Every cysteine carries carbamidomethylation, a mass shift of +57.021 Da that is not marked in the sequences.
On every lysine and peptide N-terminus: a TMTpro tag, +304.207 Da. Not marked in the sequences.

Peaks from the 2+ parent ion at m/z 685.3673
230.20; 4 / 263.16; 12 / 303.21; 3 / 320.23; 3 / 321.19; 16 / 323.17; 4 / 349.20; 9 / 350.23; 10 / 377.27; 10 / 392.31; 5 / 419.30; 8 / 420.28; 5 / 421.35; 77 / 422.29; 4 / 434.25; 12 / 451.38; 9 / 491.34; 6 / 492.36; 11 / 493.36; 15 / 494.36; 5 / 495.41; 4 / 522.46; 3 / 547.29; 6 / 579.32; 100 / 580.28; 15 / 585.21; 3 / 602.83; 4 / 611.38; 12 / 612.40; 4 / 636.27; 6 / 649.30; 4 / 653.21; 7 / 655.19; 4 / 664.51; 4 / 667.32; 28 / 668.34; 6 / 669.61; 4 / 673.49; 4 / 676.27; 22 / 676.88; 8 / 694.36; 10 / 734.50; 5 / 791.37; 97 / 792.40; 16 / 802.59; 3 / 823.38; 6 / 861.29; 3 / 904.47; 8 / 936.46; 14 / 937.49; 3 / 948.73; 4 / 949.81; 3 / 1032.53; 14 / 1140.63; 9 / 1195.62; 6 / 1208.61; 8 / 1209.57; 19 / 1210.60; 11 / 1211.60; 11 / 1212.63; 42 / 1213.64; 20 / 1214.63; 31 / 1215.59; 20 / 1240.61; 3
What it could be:
  EIEDLQYR, 0.99
Chemical formula: C54[13C]7H97N13[15N]2O20; Monoisotopic mass: 1368.7210 Da; Error: -0.7 ppm; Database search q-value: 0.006; Protein: RPA-related protein RADX (RADX, Q6NSI4); Species: Homo sapiens
Marked peaks:
230.20; 4 ? / 263.16; 12 ? / 303.21; 3 ? / 320.23; 3 y2-H2O / 321.19; 16 y2-NH3 / 323.17; 4 ? / 349.20; 9 ? / 350.23; 10 ? / 377.27; 10 ? / 392.31; 5 ? / 419.30; 8 ? / 420.28; 5 ? / 421.35; 77 ? / 422.29; 4 ? / 434.25; 12 b1 / 451.38; 9 ? / 491.34; 6 ? / 492.36; 11 ? / 493.36; 15 ? / 494.36; 5 ? / 495.41; 4 ? / 522.46; 3 ? / 547.29; 6 b2 / 579.32; 100 y4 / 580.28; 15 y4 M+1 / 585.21; 3 ? / 602.83; 4 ? / 611.38; 12 ? / 612.40; 4 ? / 636.27; 6 ? / 649.30; 4 ? / 653.21; 7 ? / 655.19; 4 ? / 664.51; 4 ? / 667.32; 28 ? / 668.34; 6 ? / 669.61; 4 ? / 673.49; 4 ? / 676.27; 22 ? / 676.88; 8 ? / 694.36; 10 y5 / 734.50; 5 ? / 791.37; 97 b4 / 792.40; 16 b4 M+1 / 802.59; 3 ? / 823.38; 6 y6 / 861.29; 3 ? / 904.47; 8 b5 / 936.46; 14 y7 / 937.49; 3 y7 M+1 / 948.73; 4 ? / 949.81; 3 ? / 1032.53; 14 b6 / 1140.63; 9 ? / 1195.62; 6 b7 / 1208.61; 8 ? / 1209.57; 19 ? / 1210.60; 11 ? / 1211.60; 11 ? / 1212.63; 42 ? / 1213.64; 20 ? / 1214.63; 31 ? / 1215.59; 20 ? / 1240.61; 3 ?

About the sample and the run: Material from Homo sapiens was analysed. Sample details: strain: HEK293; material: streptavidin pulldown of cell lysate; extract: biotinylated proteins (BASU proximity labelling, streptavidin enrichment); mixed conditions: ZIKV sfRNA-BoxB or control RNA motif, Zika virus or mock infection. Digestion was done with trypsin. Fragmentation: CID; instrument: Q Exactive HF. Fragments were measured at unit resolution, so match them within 0.5 m/z.